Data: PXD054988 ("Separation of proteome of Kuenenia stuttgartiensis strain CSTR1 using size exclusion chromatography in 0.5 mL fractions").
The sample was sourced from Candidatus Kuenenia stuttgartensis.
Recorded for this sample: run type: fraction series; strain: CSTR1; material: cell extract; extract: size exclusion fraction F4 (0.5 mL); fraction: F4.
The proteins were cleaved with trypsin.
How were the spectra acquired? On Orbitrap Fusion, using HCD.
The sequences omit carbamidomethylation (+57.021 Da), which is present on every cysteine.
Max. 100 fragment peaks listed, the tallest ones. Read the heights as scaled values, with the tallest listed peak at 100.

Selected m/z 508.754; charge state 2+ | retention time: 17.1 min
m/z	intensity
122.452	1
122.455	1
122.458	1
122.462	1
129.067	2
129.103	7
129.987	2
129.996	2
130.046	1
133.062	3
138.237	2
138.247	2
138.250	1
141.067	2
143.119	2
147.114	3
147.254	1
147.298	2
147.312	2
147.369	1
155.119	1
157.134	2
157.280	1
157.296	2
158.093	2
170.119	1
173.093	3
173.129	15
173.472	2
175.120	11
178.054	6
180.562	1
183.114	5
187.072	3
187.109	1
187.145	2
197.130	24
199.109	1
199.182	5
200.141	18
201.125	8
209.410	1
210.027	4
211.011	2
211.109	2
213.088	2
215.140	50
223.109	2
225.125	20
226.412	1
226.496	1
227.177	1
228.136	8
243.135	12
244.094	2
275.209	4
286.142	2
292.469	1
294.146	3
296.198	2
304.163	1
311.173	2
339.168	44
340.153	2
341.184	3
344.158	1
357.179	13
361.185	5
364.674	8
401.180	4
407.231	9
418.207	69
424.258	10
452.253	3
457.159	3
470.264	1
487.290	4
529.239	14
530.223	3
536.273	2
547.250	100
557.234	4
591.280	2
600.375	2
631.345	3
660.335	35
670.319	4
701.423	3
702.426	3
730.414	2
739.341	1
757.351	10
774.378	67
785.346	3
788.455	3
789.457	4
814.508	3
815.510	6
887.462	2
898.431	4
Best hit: ELNIEGGER [99%]
Mods: none
Explained intensity: 68%
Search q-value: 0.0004
Source protein: Putative Na(+)-translocating NADH-quinone reductase subunit F (NqrF, Q1Q254)
Species: Kuenenia stuttgartiensis
Stretches of unproven order: none
Marked peaks: y1 175.120, y2 304.163, y3 361.185, y4 418.207, y5 547.250, y6 660.335, y7 774.378, y8 887.462, b2 243.135, b3 357.179, b4 470.264, y1-NH3 158.093, y3-NH3 344.158, y4-NH3 401.180, y5-H2O 529.239, y5-NH3 530.223, y7-NH3 757.351, b2-H2O 225.125, b3-H2O 339.168, b3-NH3 340.153, b4-H2O 452.253, a2 215.140, EG internal 187.072, LN-CO internal 200.141, LN internal 228.136, EGG internal 244.094